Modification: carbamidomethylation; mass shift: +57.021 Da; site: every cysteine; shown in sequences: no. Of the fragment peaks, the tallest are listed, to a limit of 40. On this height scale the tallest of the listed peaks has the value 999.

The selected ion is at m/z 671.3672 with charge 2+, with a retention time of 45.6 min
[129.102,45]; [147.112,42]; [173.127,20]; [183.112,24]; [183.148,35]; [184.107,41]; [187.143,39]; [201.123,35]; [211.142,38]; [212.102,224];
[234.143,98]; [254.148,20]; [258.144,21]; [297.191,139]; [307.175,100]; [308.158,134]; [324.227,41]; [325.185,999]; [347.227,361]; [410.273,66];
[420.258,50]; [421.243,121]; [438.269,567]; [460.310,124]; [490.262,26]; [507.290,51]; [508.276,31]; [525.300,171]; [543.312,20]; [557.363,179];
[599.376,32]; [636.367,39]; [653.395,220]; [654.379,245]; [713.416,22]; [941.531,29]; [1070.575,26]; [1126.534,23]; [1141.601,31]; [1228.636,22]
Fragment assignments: y1-H2O = 129.102; y1 = 147.112; a2 = 173.127; b2-H2O = 183.112; b2 = 201.123; b3-H2O = 254.148; y2-H2O = 258.144; y5 = 599.376; y6 = 713.416; y8 = 941.531; y9 = 1070.575; y10 = 1141.601; y11 = 1228.636
Hits:
1. LSAEDLNPLIEK - probable
PTMs: none
Calculated mass: 1340.7187 Da
Precursor error: +0.8 ppm
Matched intensity: 8%
Bonds covered: 7 of 11
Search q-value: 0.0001
Species: Caenorhabditis elegans
Neutral mass: 1340.720 Da

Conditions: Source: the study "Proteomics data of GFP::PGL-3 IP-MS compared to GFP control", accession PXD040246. Species sampled: Caenorhabditis elegans. Experimental condition: material: embryos; treatment: heat stress (26 °C); extract: GFP-Trap immunoprecipitation. The proteins had been digested by trypsin. Peptides were fragmented with HCD and the spectra were recorded on Orbitrap Exploris 480.